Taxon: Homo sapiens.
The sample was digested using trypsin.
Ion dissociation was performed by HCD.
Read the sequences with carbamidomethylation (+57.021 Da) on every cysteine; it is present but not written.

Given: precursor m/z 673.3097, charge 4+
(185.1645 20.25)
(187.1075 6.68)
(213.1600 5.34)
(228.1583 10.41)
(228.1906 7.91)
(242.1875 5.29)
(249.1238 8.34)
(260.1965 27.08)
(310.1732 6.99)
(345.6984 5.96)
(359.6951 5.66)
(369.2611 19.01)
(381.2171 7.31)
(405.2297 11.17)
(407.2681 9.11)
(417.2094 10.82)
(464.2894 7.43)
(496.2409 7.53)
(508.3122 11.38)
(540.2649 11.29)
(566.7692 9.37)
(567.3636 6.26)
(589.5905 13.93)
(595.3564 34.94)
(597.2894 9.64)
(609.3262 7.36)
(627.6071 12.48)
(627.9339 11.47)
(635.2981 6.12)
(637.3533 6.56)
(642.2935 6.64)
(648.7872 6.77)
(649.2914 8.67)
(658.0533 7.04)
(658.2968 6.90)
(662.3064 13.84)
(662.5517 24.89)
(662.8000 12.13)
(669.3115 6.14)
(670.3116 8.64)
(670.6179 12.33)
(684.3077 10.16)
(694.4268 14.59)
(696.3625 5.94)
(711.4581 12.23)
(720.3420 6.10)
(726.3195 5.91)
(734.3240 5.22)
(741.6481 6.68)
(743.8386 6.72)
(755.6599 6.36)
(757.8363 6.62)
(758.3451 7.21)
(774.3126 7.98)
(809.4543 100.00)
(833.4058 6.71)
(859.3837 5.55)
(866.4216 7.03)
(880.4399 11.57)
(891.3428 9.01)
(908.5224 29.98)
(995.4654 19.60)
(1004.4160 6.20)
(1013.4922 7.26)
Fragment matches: {"260.1965": "y2 +LK", "407.2681": "y3 +F", "508.3122": "y4 +T", "637.3533": "y5 +E", "880.4399": "y7 +NE", "995.4654": "y8 +D", "566.7692": "y9(2+) +H", "213.1600": "b2 +LV", "369.2611": "b3 +R", "595.3564": "b5 +PE", "694.4268": "b6 +V", "833.4058": "b7 +D(al)", "417.2094": "b7(2+)", "540.2649": "b9(2+) +VM(ox)", "242.1875": "y2-18", "310.1732": "y5-18(2+)", "185.1645": "a2", "567.3636": "a5"}
Candidates:
1. LVRPEVDVM(ox)CTAFHDNEETFLK and an aluminium ion in place of three protons (+23.958 Da), position not fixed by the fragments 90%
Observed mass: 2689.210 Da